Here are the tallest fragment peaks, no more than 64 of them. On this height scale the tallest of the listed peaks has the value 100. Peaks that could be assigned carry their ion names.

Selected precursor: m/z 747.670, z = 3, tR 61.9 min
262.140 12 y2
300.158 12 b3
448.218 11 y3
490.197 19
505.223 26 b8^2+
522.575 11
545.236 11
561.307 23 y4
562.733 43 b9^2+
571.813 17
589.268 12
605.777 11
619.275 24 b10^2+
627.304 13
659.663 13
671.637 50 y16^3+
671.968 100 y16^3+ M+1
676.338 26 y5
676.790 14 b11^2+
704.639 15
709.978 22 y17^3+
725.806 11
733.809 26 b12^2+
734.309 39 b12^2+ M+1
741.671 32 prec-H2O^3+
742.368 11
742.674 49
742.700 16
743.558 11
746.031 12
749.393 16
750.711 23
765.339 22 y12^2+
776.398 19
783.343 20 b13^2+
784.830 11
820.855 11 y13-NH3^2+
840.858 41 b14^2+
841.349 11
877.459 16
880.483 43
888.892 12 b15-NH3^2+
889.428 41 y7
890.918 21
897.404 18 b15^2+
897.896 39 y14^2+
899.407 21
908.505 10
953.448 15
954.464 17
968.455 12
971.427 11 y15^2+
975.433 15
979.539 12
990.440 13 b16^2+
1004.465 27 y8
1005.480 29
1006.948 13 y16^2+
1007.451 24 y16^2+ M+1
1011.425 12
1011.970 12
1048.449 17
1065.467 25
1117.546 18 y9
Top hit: LDAFHQC(cam)HDLDNVDLWDK
How sure: 99%
Mods: carbamidomethylation on C7
Elemental formula: C98H141N27O32S
Theoretical neutral mass: 2239.9957 Da
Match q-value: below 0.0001
Neutral mass: 2239.988 Da

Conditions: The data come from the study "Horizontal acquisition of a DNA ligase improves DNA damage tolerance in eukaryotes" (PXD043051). The sample material stems from Adineta vaga. Recorded for this sample: material: whole animal soluble protein extract. The digesting enzyme was trypsin. Instrument used: timsTOF Pro.